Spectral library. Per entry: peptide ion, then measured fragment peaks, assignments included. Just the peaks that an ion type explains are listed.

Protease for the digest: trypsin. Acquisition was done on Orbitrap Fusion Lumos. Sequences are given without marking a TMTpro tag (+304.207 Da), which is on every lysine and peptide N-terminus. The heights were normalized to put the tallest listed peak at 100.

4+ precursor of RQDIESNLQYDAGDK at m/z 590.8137
136.08	32 imm(Y);
244.09	5 QD internal;
279.10	9 YD internal;
305.21	6 whole tag;
343.70	6 b3-H2O(2+);
352.71	11 b3(2+);
409.25	3 b4(2+);
451.32	54 y1;
473.77	19 b5(2+);
566.35	14 y2;
574.30	100 b7(2+);
623.37	34 y3;
630.85	33 b8(2+);
694.88	29 b9(2+);
809.43	6 y5;
825.41	4 b11-NH3(2+);
833.92	6 b11(2+);
972.50	5 y6;
1147.61	6 b7;
1260.69	3 b8
P(correct): 0.99

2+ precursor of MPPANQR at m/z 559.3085
175.12	18 y1;
266.15	6 PPA internal;
286.15	6 y2-NH3;
303.18	6 y2;
305.21	15 whole tag;
380.19	11 PPAN internal;
400.19	6 y3-NH3;
408.26	25 a1;
411.20	4 PANQ internal;
417.22	3 y3;
436.25	95 b1;
488.26	3 y4;
508.25	10 PPANQ internal;
533.31	8 b2;
550.30	3 prec-H2O(2+);
585.31	11 y5;
665.34	74 y6-NH3;
673.40	5 a4;
682.36	100 y6;
701.40	11 b4;
815.44	6 b5
P(correct): 0.99

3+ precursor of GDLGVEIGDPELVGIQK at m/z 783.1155
227.10	64 PE internal;
281.68	11 y2-NH3(2+);
286.14	12 DLG internal;
340.19	38 PEL internal;
399.15	10 GDPE internal;
451.32	64 y1;
477.26	15 b2;
562.35	29 a3;
579.38	57 y2;
647.37	44 b4;
692.46	10 y3;
746.44	52 b5;
749.48	84 y4;
848.55	21 y5;
875.48	88 b6;
988.56	27 b7;
1160.61	100 b9
P(correct): 0.99